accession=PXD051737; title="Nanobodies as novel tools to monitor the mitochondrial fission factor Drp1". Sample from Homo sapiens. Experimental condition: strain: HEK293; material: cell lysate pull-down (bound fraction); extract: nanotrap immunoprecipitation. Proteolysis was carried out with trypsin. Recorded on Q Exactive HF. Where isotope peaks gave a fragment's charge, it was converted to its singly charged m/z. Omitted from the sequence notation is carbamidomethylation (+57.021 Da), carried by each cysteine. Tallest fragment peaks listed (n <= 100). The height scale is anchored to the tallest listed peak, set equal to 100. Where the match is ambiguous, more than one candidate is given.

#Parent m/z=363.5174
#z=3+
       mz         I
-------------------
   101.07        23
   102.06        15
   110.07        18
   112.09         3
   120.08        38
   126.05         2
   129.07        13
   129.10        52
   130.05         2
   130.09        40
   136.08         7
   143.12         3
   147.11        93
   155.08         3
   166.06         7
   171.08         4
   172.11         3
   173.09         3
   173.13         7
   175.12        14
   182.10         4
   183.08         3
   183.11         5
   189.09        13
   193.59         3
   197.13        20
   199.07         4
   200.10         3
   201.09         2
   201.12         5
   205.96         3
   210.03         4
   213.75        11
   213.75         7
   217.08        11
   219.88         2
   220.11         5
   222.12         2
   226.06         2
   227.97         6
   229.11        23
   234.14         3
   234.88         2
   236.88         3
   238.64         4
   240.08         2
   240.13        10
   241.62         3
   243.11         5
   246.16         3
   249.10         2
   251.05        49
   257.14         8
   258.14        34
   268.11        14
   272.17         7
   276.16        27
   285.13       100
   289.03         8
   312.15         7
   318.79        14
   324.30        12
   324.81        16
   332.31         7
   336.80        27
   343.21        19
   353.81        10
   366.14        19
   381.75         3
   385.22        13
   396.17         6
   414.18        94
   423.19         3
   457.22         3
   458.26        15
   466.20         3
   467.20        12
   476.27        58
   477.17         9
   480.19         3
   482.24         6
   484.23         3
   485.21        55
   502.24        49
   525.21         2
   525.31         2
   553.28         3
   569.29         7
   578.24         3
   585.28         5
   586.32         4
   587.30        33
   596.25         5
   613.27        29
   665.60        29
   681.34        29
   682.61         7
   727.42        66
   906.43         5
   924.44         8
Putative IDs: {"FHEAQLSEK": 0.99}
Formula: C48H73N13O16
Monoisotopic mass: 1087.5298 Da
Matched intensity: 58%
Bond coverage: 7 of 8
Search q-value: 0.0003
Source protein: Nuclear pore complex protein Nup155 (NUP155, O75694)
Position in protein: 767-775
Species: Homo sapiens
Neutral mass: 1087.530 Da
Residues the ladder does not order: F1-H2
Interpreted peaks:
ion	m/z
immonium Q	101.07
immonium E	102.06
immonium H	110.07
immonium F	120.08
y1-H2O	129.10
y1-NH3	130.09
y1	147.11
int(AQ-CO)	172.11
y3-H2O 2+	173.09
int(LS-CO)	173.13
y3 2+	182.10
int(EA-H2O)	183.08
int(LS-H2O)	183.11
int(SE-CO)	189.09
int(SE-H2O)	199.07
int(AQ)	200.10
int(EA)	201.09
int(LS)	201.12
int(SE)	217.08
y4 2+	238.64
b4 2+	243.11
a2	257.14
y2-H2O	258.14
y2	276.16
b2	285.13
b3-H2O	396.17
b3	414.18
a4	457.22
y4-H2O	458.26
int(HEAQ)	466.20
b4-H2O	467.20
y4	476.27
b4	485.21
a5	585.28
y5-H2O	586.32
y5-NH3	587.30
b5-NH3	596.25
b5	613.27
y8-NH3	924.44